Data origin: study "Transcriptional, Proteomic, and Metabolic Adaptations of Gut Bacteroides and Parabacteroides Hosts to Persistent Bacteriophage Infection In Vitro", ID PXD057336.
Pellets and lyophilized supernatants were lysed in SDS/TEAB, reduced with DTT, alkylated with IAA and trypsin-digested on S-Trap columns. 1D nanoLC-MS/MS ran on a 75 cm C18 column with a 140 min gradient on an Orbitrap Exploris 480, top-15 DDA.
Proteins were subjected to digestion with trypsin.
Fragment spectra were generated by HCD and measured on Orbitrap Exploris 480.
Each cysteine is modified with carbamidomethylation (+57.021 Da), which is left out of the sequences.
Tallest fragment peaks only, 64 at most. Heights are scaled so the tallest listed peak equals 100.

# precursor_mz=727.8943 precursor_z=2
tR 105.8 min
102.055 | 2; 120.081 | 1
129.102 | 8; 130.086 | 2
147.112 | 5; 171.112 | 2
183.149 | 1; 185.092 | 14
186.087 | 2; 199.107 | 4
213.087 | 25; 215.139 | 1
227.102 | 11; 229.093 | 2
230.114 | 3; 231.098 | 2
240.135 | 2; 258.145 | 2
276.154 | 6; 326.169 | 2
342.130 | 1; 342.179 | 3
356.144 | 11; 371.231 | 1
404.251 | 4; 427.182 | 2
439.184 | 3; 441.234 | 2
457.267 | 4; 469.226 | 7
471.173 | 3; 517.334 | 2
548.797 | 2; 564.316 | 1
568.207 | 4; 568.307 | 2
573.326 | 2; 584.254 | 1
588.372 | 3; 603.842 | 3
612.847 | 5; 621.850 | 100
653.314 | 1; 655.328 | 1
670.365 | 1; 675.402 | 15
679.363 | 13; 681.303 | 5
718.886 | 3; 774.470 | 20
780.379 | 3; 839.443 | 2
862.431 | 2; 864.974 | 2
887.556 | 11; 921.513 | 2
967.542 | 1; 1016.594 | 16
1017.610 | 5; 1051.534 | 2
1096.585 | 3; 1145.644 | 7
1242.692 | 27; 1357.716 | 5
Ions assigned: 147.112 (y(1)); 276.154 (y(2)); 404.251 (y(3)); 517.334 (y(4)); 588.372 (y(5)); 675.402 (y(6)); 774.470 (y(7)); 887.556 (y(8)); 1016.594 (y(9)); 1145.644 (y(10)); 573.326 (y(10)++); 1242.692 (y(11)); 621.850 (y(11)++); 1357.716 (y(12)); 679.363 (y(12)++); 213.087 (b(2)); 439.184 (b(4)); 681.303 (b(6)); 780.379 (b(7)); 1051.534 (b(10)); 129.102 (y(1)-H2O); 130.086 (y(1)-NH3); 258.145 (y(2)-H2O); 564.316 (y(10)-H2O++); 612.847 (y(11)-H2O++); 670.365 (y(12)-H2O++); 185.092 (a(2)); 653.314 (a(6)); 718.886 (precursor-H2O++); 199.107 (internal-PE-CO); 227.102 (internal-PE); 342.130 (internal-DPE); 356.144 (internal-PEE); 371.231 (internal-LKE); 469.226 (internal-PEEI); 471.173 (internal-DPEE); 655.328 (internal-PEEIVS); 102.055 (immonium E)
Best candidate: PDPEEIVSALKEK, 99%
Mods: none
Chemical formula: C64H107N15O23
Matched intensity: 86%
Bonds covered: 12 of 12
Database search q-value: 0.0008
Observed mass: 1453.774 Da
Peptide ends: one end was not made by the enzyme
Order not fixed by the main ion series: none